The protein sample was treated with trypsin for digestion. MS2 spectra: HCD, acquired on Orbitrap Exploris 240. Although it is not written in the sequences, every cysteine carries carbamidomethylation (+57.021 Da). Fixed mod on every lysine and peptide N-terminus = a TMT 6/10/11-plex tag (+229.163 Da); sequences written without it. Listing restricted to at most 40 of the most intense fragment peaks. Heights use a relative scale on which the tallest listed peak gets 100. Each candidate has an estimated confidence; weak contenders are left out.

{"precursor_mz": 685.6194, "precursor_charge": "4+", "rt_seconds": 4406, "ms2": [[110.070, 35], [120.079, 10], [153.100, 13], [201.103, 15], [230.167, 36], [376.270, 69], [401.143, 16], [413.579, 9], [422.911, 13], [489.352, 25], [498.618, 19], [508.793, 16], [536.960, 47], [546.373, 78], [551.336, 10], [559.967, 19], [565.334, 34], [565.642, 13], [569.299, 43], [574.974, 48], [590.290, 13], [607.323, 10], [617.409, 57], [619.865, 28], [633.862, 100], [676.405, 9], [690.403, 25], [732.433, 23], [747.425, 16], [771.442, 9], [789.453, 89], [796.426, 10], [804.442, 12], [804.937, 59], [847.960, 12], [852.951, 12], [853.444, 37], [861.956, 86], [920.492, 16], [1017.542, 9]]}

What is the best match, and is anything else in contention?
SLSTLRELHLNDNPMGDAGLK
Conf.: 99%

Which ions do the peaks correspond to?
imm(H) 110.070, whole tag 230.167, y1 376.270, int(PMGD) 401.143, b9+++ 422.911, y2 489.352, b11+++ 498.618, b7++ 508.793, b12+++ 536.960, y3 546.373, b8++ 565.334, b13+++ 574.974, b14+++ 607.323, y4 617.409, b9++ 633.862, b10++ 690.403, y5 732.433, b11++ 747.425, y6-H2O 771.442, y6 789.453, b12-NH3++ 796.426, b12++ 804.937, b13-H2O++ 852.951, b13-NH3++ 853.444, b13++ 861.956, y7 920.492, y8 1017.542

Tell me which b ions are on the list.
b7, b8, b9, b10, b11, b12, b13 and b14.

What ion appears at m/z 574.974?
The ion b13+++ accounts for m/z 574.974: the first 13 residues (SLSTLRELHLNDN), charge 3+.

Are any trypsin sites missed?
The number of missed sites is 1: after R6.